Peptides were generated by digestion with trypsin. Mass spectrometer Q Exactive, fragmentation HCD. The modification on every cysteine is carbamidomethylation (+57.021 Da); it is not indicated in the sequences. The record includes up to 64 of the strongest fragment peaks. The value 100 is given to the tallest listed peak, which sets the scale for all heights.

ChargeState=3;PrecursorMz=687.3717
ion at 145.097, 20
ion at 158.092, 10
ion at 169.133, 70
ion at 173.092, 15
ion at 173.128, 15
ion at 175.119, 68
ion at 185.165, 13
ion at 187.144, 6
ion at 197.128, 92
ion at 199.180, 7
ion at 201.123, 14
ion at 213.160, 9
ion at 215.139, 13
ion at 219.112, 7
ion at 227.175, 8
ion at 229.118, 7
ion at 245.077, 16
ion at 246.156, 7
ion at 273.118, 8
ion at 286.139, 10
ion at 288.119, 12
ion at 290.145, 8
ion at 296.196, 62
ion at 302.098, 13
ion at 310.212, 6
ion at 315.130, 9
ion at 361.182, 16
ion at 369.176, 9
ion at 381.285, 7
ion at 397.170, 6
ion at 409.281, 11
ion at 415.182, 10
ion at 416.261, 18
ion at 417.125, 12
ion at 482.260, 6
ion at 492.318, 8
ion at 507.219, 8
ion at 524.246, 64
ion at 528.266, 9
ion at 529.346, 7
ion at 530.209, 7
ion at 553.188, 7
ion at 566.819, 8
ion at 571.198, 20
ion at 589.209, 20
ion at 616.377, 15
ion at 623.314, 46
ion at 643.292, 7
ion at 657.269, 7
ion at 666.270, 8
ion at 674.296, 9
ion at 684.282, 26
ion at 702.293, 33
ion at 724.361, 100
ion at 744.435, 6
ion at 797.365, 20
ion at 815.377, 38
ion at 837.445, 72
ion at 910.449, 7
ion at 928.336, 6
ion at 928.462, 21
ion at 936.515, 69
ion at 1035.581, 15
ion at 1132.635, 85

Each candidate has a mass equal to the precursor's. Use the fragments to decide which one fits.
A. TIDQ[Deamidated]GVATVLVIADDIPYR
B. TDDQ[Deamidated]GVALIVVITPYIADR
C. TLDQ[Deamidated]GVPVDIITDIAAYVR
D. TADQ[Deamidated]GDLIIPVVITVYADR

D, which is TADQ[Deamidated]GDLIIPVVITVYADR. Matched fragment ions of the b and y series: 2 for A, 3 for B, 2 for C and 17 for D.

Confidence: 95%
Fragment assignments: a_2 (145.097), y_1-17 (158.092), internal-PV-28 (169.133), b_2 (173.092), internal-TV-28 (173.128), y_1 (175.119), internal-VI-28 (185.165), internal-IT-28 (187.144), internal-PV (197.128), internal-LI-28 (199.180), internal-TV (201.123), internal-VI (213.160), internal-IT (215.139), internal-LI (227.175), internal-DL (229.118), internal-DQ[Deamidated] (245.077), y_2-17 (273.118), internal-GDL (286.139), b_3 (288.119), y_2 (290.145), internal-PVV (296.196), internal-DQ[Deamidated]G (302.098), internal-IPV (310.212), y_3 (361.182), internal-IPVV (409.281), internal-Q[Deamidated]GDL (415.182), internal-DQ[Deamidated]GD (417.125), y_4-17 (507.219), y_4 (524.246), y_10(2+) (566.819), b_6-18 (571.198), b_6 (589.209), y_5 (623.314), a_7 (674.296), b_7-18 (684.282), b_7 (702.293), y_6 (724.361), b_8-18 (797.365), b_8 (815.377), y_7 (837.445), b_9-18 (910.449), b_9 (928.462), y_8 (936.515), y_9 (1035.581), y_10 (1132.635)